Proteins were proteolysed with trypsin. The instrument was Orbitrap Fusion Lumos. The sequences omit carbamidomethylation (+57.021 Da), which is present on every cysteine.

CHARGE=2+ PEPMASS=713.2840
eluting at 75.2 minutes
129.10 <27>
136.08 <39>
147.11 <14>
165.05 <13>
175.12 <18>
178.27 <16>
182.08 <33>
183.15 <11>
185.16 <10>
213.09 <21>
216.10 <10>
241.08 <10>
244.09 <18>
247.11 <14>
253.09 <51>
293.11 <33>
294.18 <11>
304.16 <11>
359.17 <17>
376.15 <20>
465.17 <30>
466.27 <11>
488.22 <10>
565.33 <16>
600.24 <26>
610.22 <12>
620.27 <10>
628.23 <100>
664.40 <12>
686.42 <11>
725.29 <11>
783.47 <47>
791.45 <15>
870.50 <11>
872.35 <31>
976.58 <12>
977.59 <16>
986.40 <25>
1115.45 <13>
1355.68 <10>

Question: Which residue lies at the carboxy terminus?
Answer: Tyrosine (Y).

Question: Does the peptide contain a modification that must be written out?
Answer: No, nothing to report.

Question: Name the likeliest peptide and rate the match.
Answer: DHPDYPFNEEY, probability 99%

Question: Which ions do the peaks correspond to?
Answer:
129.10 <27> unknown
136.08 <39> Imm-Y
147.11 <14> unknown
165.05 <13> unknown
175.12 <18> unknown
178.27 <16> unknown
182.08 <33> y1
183.15 <11> unknown
185.16 <10> unknown
213.09 <21> int PD
216.10 <10> int NE-CO
241.08 <10> unknown
244.09 <18> int NE
247.11 <14> unknown
253.09 <51> b2
293.11 <33> y2-H2O
294.18 <11> unknown
304.16 <11> unknown
359.17 <17> int PFN
376.15 <20> int PDY
465.17 <30> b4
466.27 <11> unknown
488.22 <10> int PFNE
565.33 <16> unknown
600.24 <26> a5
610.22 <12> b5-H2O
620.27 <10> int PDYPF
628.23 <100> b5
664.40 <12> unknown
686.42 <11> unknown
725.29 <11> b6
783.47 <47> unknown
791.45 <15> unknown
870.50 <11> unknown
872.35 <31> b7
976.58 <12> unknown
977.59 <16> unknown
986.40 <25> b8
1115.45 <13> b9
1355.68 <10> unknown

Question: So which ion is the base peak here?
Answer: The ion b5 accounts for m/z 628.23: the first 5 residues (DHPDY), charge 1+.

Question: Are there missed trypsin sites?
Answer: No, none.

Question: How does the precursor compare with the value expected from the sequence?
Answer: theoretical_mz=713.2833; error=+1.0 ppm.